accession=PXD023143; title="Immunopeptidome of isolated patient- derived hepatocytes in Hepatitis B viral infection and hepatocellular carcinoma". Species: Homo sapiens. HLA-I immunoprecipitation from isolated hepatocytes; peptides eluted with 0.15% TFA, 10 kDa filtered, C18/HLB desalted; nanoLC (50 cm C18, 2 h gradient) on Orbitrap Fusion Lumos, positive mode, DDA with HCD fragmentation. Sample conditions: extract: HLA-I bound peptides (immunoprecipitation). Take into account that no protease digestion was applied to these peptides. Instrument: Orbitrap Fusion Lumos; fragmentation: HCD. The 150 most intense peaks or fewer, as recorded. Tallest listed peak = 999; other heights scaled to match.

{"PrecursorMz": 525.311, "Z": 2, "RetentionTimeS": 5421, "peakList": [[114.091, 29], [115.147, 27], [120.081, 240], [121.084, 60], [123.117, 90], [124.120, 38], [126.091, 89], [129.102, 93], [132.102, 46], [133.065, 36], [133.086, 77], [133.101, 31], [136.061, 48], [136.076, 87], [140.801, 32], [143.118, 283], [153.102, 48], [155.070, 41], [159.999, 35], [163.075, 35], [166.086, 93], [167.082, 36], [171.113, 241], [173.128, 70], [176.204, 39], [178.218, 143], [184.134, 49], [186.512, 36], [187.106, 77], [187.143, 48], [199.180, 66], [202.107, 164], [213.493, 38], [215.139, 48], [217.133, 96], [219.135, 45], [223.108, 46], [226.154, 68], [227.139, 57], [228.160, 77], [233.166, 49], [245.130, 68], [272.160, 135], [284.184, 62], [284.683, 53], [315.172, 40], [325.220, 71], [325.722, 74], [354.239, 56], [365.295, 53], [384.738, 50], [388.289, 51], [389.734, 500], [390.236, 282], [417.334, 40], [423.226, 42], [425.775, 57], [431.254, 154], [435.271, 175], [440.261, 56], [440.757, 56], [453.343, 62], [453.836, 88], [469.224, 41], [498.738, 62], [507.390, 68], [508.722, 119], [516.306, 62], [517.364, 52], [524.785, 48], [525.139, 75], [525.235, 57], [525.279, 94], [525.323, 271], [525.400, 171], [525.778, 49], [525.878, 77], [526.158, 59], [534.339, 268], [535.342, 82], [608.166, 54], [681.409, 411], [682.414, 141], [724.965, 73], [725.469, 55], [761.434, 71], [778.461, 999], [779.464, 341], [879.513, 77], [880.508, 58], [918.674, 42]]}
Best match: GLTPFVFRL
Est. probability: 0.99
Modifications: none; Elemental formula: C52H80N12O11; Intensity explained: 54%; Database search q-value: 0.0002; Source protein: Protein PHTF2 (PHTF2, Q8N3S3); Protein's organism: Homo sapiens; Order not fixed by the main ion series: G1-L2, F7-R8
Assignments: {"132.10": "y1", "435.27": "y3", "534.34": "y4", "681.41": "y5", "778.46": "y6", "389.73": "y6^2", "879.51": "y7", "440.26": "y7^2", "171.11": "b2", "272.16": "b3", "114.09": "y1-H2O", "761.43": "y6-NH3", "431.25": "y7-H2O^2", "153.10": "b2-H2O", "143.12": "a2", "516.31": "prec-H2O^2", "187.14": "LT-CO internal", "215.14": "LT internal", "217.13": "PF-CO internal", "245.13": "PF internal", "120.08": "immonium F", "121.08": "immonium F+i", "390.24": "y6^2+i", "535.34": "y4+i", "682.41": "y5+i", "779.46": "y6+i", "880.51": "y7+i"}